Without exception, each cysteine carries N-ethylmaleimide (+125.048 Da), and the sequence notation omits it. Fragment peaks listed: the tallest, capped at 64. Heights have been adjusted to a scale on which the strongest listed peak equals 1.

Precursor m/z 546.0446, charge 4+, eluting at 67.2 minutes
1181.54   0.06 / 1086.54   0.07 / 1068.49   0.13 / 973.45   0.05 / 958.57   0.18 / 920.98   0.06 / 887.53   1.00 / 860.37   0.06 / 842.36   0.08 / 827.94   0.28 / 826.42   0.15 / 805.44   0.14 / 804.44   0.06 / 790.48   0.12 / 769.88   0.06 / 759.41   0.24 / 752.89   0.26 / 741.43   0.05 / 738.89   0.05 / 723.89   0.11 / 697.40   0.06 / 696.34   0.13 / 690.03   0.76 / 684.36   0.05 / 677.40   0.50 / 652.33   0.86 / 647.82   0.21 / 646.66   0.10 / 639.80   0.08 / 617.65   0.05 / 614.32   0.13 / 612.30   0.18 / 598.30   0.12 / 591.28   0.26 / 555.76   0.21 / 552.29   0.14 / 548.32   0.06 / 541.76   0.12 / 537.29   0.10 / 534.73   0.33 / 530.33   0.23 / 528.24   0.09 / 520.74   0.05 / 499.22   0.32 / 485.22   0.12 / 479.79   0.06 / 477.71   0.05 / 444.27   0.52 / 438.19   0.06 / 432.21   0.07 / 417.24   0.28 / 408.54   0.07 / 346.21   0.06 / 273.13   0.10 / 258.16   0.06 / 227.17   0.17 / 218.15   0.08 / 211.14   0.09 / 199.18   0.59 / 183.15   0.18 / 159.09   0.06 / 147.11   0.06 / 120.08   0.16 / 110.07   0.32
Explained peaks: 147.11 y1 +K, 218.15 y2 +A, 346.21 y3 +Q, 417.24 y4 +A, 530.33 y5 +L, 677.40 y6 +F, 790.48 y7 +I, 887.53 y8 +P, 444.27 y8^2, 958.57 y9 +A, 479.79 y9^2, 548.32 y10^2 +H, 723.89 y13^2 +TSY, 759.41 y14^2 +A, 827.94 y15^2 +H, 552.29 y15^3, 920.98 y16^2 +W, 614.32 y16^3, 652.33 y17^3 +N, 690.03 y18^3 +L, 227.17 b2 +LL, 1086.54 b9, 612.30 b10^2 +H, 408.54 b10^3, 647.82 b11^2 +A, 432.21 b11^3, 696.34 b12^2 +P, 752.89 b13^2 +I, 826.42 b14^2 +F, 199.18 a2, 183.15 internal PI-CO, 211.14 internal PI, 438.19 internal NWH, 110.07 immonium H, 120.08 immonium F, 159.09 immonium W
Proposed peptides:
1. LLNWHATSYHAPIFLAQAK - 0.99
Formula: C104H153N27O25
Theoretical neutral mass: 2180.1531 Da
Mass error: -1.7 ppm
Explained intensity: 74%
Bonds covered: 16 of 18
Order taken from the database: T7-Y9

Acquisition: The study covers Yarrowia lipolytica and Rhodotorula toruloides. Sample conditions: strain: IFO0880; material: cells; method: label-free data-dependent acquisition, Orbitrap Fusion Lumos. The peptides result from digestion with trypsin. Precursors were fragmented using HCD.